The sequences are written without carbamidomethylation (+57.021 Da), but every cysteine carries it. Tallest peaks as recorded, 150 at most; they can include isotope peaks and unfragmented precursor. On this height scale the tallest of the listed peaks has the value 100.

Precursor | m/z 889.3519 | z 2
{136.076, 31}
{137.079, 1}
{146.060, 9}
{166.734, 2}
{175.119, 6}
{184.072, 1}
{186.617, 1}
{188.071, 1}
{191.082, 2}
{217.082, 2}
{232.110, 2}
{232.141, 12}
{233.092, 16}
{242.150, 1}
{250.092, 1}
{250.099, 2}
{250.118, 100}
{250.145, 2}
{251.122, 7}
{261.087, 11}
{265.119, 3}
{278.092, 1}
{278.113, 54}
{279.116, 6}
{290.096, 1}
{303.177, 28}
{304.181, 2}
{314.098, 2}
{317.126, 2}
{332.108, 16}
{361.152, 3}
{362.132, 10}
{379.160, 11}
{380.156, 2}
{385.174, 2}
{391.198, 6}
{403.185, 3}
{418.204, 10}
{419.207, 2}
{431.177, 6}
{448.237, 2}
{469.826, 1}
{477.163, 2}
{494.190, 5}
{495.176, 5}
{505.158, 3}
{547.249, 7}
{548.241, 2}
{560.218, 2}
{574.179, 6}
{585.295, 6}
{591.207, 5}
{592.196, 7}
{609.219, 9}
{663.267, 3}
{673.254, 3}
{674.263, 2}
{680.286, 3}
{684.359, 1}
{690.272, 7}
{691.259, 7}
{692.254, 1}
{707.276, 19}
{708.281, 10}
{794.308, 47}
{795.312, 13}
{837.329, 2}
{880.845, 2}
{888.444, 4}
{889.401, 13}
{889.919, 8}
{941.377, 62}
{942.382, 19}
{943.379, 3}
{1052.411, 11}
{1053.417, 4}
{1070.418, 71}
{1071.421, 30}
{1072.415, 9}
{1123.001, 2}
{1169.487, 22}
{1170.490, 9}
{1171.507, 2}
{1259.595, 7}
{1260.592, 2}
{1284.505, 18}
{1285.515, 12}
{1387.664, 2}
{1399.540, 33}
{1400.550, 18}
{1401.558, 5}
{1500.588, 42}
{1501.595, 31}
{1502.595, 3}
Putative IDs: {"NYTDDVEFSCEDAGR": "99%"}
Monoisotopic mass: 1776.6897 Da
Backbone bonds with an ion: 13 of 14
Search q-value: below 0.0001
Protein match: 2-isopropylmalate synthase (leuA, Q8X9Z8)
Position in protein: 131-145
Order not fixed by the main ion series: N1-Y2
Labelled peaks: {"136.08": "imm. Y", "137.08": "imm. Y isotope", "175.12": "y1", "217.08": "internal TD", "232.14": "y2", "250.12": "a2", "251.12": "a2 isotope", "261.09": "b2-17", "265.12": "internal YT", "278.11": "b2", "279.12": "b2 isotope", "303.18": "y3", "304.18": "y3 isotope", "314.10": "internal TDD-18", "332.11": "internal TDD", "361.15": "b3-18", "362.13": "b3-17", "379.16": "b3", "418.20": "y4", "419.21": "y4 isotope", "431.18": "internal TDDV", "477.16": "b4-17", "494.19": "b4", "547.25": "y5", "591.21": "b5-18", "609.22": "b5", "690.27": "b6-18", "691.26": "b6-17", "707.28": "y6", "708.28": "y6 isotope", "794.31": "y7", "795.31": "y7 isotope", "837.33": "b7", "880.85": "precursor-17^2+", "941.38": "y8", "942.38": "y8 isotope", "943.38": "y8 2nd isotope", "1052.41": "y9-18", "1053.42": "y9-18 isotope", "1070.42": "y9", "1071.42": "y9 isotope", "1169.49": "y10", "1170.49": "y10 isotope", "1284.51": "y11", "1285.52": "y11 isotope", "1399.54": "y12", "1400.55": "y12 isotope", "1401.56": "y12 2nd isotope", "1500.59": "y13", "1501.60": "y13 isotope", "1502.60": "y13 2nd isotope"}
Probably mixed in: NYLQNQEGFVHICR, charge 2, m/z 889.43; its peaks: b3 391.20, y4 585.30, y5 684.36, y7 888.44, y10 1259.60

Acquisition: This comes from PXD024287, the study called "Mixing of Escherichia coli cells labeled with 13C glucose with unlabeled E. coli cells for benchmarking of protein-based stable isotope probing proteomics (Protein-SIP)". The material is from Escherichia coli. Recorded for this sample: strain: K-12; material: cell pellet; medium: M9 minimal medium with glucose. The digestion used trypsin. Mass spectrometer Q Exactive Plus, fragmentation HCD.